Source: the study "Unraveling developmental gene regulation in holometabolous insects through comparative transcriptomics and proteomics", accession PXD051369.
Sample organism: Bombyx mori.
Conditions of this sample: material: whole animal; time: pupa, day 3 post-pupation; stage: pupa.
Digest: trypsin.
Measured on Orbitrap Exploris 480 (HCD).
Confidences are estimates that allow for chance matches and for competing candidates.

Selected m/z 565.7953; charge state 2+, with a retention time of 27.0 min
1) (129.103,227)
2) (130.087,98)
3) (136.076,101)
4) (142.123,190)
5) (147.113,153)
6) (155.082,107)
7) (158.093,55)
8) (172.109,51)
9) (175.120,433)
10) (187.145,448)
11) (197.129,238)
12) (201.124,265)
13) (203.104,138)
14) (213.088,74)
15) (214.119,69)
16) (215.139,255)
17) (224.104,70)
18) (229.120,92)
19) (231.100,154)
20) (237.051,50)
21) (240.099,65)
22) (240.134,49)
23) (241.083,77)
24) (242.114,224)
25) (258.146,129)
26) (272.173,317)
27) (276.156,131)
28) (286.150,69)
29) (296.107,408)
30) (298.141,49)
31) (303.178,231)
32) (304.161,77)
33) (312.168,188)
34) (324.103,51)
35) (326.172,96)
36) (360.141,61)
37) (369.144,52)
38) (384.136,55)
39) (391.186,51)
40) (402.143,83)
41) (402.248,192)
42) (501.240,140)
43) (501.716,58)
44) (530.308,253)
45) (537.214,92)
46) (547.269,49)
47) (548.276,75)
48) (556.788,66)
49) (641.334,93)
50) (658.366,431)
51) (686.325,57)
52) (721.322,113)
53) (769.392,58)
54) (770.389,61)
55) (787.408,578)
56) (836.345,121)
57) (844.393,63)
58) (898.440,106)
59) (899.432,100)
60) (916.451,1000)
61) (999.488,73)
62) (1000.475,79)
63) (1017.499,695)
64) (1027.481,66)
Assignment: ITEEQQVQR, very high, 99%
PTMs: none
Precursor error: +2.9 ppm
Intensity explained: 58%
Backbone bonds with an ion: 8 of 8
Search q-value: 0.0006
Organism: Bombyx mori
Observed mass: 1129.576 Da
Order not fixed by the main ion series: none
Peak labels:
1) (129.103,227) = n/a
2) (130.087,98) = n/a
3) (136.076,101) = n/a
4) (142.123,190) = n/a
5) (147.113,153) = n/a
6) (155.082,107) = n/a
7) (158.093,55) = y1-NH3
8) (172.109,51) = n/a
9) (175.120,433) = y1
10) (187.145,448) = a2
11) (197.129,238) = b2-H2O
12) (201.124,265) = n/a
13) (203.104,138) = internal-TE-CO
14) (213.088,74) = internal-TE-H2O
15) (214.119,69) = n/a
16) (215.139,255) = b2
17) (224.104,70) = n/a
18) (229.120,92) = n/a
19) (231.100,154) = internal-TE
20) (237.051,50) = n/a
21) (240.099,65) = n/a
22) (240.134,49) = n/a
23) (241.083,77) = n/a
24) (242.114,224) = n/a
25) (258.146,129) = n/a
26) (272.173,317) = n/a
27) (276.156,131) = n/a
28) (286.150,69) = y2-NH3
29) (296.107,408) = n/a
30) (298.141,49) = n/a
31) (303.178,231) = y2
32) (304.161,77) = n/a
33) (312.168,188) = n/a
34) (324.103,51) = n/a
35) (326.172,96) = b3-H2O
36) (360.141,61) = internal-TEE
37) (369.144,52) = n/a
38) (384.136,55) = n/a
39) (391.186,51) = n/a
40) (402.143,83) = n/a
41) (402.248,192) = y3
42) (501.240,140) = n/a
43) (501.716,58) = n/a
44) (530.308,253) = y4
45) (537.214,92) = n/a
46) (547.269,49) = n/a
47) (548.276,75) = n/a
48) (556.788,66) = prec-H2O^2
49) (641.334,93) = y5-NH3
50) (658.366,431) = y5
51) (686.325,57) = n/a
52) (721.322,113) = n/a
53) (769.392,58) = y6-H2O
54) (770.389,61) = y6-NH3
55) (787.408,578) = y6
56) (836.345,121) = n/a
57) (844.393,63) = n/a
58) (898.440,106) = y7-H2O
59) (899.432,100) = y7-NH3
60) (916.451,1000) = y7
61) (999.488,73) = y8-H2O
62) (1000.475,79) = y8-NH3
63) (1017.499,695) = y8
64) (1027.481,66) = n/a